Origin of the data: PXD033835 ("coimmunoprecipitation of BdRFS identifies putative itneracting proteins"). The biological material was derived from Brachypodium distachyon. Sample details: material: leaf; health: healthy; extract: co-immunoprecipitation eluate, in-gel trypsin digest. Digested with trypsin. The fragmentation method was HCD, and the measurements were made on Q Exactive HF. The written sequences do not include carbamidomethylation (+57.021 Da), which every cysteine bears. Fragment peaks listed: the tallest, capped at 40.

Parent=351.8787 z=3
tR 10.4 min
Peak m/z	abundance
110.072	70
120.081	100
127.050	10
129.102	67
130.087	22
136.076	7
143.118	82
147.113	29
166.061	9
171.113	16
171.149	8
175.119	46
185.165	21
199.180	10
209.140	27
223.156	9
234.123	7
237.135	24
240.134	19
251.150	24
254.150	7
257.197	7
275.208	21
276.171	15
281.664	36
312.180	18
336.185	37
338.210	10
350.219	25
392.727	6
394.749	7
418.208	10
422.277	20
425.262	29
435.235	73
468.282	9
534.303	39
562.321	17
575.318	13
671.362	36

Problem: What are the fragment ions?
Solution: {"H immonium": 110.072, "Y immonium": 136.076, "a2": 143.118, "b2": 171.113, "y1": 175.119, "int(HV-CO)": 209.140, "int(IH-CO)": 223.156, "int(HV)": 237.135, "int(IH)": 251.150, "y5²⁺": 336.185, "int(VIH)": 350.219, "y6²⁺": 392.727, "y3-NH3": 418.208, "y3": 435.235, "y4": 534.303, "y5": 671.362}

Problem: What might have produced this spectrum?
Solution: AVVIHVPYR
Conf.: secure, 99%